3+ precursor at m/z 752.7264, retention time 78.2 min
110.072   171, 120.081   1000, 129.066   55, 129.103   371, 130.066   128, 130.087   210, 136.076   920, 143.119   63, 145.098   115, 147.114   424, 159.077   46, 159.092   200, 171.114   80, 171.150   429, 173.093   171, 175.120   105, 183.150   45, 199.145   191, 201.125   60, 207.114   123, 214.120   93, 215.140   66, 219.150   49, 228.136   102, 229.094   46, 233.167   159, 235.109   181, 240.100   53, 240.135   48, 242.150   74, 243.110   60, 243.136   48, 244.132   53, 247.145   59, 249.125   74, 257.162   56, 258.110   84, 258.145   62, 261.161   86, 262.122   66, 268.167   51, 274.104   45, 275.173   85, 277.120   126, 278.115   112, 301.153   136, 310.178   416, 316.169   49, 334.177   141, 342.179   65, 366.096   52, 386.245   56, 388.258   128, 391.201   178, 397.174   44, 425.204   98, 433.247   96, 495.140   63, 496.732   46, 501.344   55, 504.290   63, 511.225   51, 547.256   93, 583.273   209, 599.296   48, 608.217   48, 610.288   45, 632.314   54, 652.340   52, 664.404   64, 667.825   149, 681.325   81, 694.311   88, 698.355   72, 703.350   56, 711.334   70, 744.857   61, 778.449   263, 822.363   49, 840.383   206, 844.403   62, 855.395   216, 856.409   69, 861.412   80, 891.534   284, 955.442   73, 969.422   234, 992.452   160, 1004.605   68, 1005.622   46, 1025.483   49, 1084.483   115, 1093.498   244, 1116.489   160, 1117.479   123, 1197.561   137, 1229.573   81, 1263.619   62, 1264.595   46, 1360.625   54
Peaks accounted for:
147.11 → y1 +K
275.17 → y2 +Q
388.26 → y3 +L
501.34 → y4 +L
664.40 → y5 +Y
778.45 → y6 +N
891.53 → y7 +I
214.12 → b2 +VN
342.18 → b3 +Q
698.36 → b7
861.41 → b8 +Y
129.10 → y1-H2O
130.09 → y1-NH3
257.16 → y2-H2O
258.15 → y2-NH3
610.29 → b6-NH3
681.33 → b7-NH3
228.14 → int(GVA)
334.18 → int(VAY)
391.20 → int(INY)
136.08 → immonium Y
Proposed sequence: VNQEGVAYYNNLINYLLQK - high
Mods: none | Calculated mass: 2255.1586 Da | Error: -0.6 ppm | Share of listed intensity explained: 30% | Bond coverage: 11 of 18 | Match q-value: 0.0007 | Order taken from the database: V1-N2, E4-A7, Y9-L12

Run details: Peptides were produced with trypsin as the protease. The fragments were produced by HCD.